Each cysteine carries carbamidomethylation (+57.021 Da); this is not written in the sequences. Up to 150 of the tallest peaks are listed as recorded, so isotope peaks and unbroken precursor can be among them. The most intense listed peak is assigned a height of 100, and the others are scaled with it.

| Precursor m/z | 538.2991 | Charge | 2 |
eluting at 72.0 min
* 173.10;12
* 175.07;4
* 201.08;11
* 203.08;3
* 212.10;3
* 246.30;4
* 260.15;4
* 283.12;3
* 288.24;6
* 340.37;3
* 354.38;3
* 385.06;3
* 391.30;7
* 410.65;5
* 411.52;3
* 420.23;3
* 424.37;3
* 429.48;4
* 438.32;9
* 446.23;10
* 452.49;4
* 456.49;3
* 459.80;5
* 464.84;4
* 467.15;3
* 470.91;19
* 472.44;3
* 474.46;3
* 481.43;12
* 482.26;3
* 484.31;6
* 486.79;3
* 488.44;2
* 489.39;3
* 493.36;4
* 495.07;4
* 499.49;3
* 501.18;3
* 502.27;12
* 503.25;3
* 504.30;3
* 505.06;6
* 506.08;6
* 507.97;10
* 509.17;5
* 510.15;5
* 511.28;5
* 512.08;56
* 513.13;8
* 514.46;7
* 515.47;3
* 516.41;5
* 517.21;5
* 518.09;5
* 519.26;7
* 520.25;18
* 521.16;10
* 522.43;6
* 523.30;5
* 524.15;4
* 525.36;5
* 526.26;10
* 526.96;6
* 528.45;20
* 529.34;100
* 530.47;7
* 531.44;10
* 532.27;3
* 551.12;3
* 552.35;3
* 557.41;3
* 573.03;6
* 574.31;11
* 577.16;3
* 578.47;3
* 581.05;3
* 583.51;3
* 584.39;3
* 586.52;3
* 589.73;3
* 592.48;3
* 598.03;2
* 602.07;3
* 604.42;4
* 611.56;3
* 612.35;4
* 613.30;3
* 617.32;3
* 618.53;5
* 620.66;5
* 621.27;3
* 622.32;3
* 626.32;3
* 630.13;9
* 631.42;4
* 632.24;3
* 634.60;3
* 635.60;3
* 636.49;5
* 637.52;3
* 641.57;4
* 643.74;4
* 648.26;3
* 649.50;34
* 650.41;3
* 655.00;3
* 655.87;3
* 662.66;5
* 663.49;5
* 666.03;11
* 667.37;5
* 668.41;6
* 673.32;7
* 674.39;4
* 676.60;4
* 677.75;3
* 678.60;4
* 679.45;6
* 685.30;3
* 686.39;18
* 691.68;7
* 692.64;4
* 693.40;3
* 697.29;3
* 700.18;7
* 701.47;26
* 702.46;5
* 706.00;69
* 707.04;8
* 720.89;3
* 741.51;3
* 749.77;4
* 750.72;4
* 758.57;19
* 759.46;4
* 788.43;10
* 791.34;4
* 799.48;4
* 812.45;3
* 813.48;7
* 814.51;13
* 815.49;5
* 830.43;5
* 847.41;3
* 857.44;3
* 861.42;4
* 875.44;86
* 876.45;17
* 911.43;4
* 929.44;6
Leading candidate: SLSDVQSIVK (confidence 90%)
Mods: none; Chemical formula: C46H82N12O17; Calculated monoisotopic mass: 1074.5921 Da; Error: -7.8 ppm; Intensity explained: 27%; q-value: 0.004; Precursor neutral mass: 1074.584 Da
Peak annotations: y4 446.23, y5 574.31, y7 788.43, y8 875.44, y8 2+ 438.32, b2 201.08, b5 502.27, b6 630.13, b8 830.43, b9 929.44, y8-H2O 857.44, b9-H2O 911.43, a2 173.10, a3 260.15, parent-H2O 2+ 529.34, b5 isotope 503.25, y8 isotope 876.45

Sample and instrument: Source organism: Magallana gigas. Sample conditions: material: gill mitochondria; extract: phosphoprotein-enriched mitochondrial proteins. The proteins had been digested by trypsin. The method of fragmentation was CID. MS2 resolution: low (0.5 m/z tolerance).